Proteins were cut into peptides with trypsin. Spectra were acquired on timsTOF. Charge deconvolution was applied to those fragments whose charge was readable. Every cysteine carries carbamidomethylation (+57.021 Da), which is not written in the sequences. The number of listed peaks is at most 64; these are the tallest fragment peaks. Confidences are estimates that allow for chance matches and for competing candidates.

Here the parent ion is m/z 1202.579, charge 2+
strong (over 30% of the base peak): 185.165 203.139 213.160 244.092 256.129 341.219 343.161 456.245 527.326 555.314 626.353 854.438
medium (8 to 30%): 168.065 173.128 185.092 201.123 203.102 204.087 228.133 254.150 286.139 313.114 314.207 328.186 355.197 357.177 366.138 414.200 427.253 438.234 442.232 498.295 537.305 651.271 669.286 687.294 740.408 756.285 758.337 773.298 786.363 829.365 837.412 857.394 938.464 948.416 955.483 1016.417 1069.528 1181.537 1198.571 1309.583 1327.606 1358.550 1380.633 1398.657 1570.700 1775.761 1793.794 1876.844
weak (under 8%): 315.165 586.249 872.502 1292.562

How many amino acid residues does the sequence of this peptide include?
24 residues.

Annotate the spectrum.
203.14  y2
213.16  b2
341.22  b3
456.25  b4
555.31  b5
626.35  b6
854.44  b8
955.48  b9
1069.53  b10
1198.57  b11
1327.61  b12
1398.66  b13
1570.70  b15
438.23  b4-H2O
537.31  b5-H2O
837.41  b8-NH3
938.46  b9-NH3
1181.54  b11-NH3
1380.63  b13-H2O
185.17  a2
173.13  int. TV-CO
185.09  int. TT-H2O
201.12  int. TV
203.10  int. TT
228.13  int. VQ
244.09  int. QD
286.14  int. DVA
314.21  int. TVL
343.16  int. VQD
414.20  int. QDVA
442.23  int. VQDV

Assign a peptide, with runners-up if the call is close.
LVQDVANNTNEEAGDGTTTATVLA, probability 0.99

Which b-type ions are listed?
b2, b3, b4, b5, b6, b8, b9, b10, b11, b12, b13 and b15.

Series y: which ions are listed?
y2.